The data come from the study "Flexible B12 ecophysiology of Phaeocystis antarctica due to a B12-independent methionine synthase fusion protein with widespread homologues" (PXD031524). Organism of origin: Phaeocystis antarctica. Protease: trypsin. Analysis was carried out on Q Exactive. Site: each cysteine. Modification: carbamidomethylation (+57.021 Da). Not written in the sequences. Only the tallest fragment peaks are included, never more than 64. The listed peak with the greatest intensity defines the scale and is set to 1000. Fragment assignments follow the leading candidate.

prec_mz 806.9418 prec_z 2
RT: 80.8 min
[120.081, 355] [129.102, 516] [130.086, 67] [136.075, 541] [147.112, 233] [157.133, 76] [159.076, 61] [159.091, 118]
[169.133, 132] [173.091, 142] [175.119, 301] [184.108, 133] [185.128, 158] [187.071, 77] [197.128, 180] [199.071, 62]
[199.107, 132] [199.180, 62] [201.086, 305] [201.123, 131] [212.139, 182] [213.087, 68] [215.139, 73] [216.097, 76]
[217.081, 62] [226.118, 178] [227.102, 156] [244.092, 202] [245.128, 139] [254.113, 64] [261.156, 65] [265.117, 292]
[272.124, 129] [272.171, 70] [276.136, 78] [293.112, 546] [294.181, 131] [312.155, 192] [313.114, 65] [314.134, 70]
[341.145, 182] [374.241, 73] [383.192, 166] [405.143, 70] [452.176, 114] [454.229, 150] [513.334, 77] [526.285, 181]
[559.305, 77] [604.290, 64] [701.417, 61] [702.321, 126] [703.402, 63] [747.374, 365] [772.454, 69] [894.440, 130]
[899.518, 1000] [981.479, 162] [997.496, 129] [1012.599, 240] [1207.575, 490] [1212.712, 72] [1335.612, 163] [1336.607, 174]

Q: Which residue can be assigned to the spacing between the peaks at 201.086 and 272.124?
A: For a gap of 71.038, the match is alanine (A), with residue mass 71.037.

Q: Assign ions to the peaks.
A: 129.102: y1-H2O, 130.086: y1-NH3, 147.112: y1, 173.091: a2, 201.086: b2, 254.113: b3-H2O, 261.156: y3, 272.124: b3, 374.241: y4, 526.285: PVTVE internal, 703.402: y7, 899.518: y9, 1012.599: y10, 1212.712: y12

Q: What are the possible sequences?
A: EAAESLIPVTVELGGK (prob. 99%)

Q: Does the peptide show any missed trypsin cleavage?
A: No.

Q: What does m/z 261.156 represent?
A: m/z 261.156, ion y3, the last 3 residues (GGK), charge 1+.

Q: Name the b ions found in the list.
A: b2 and b3.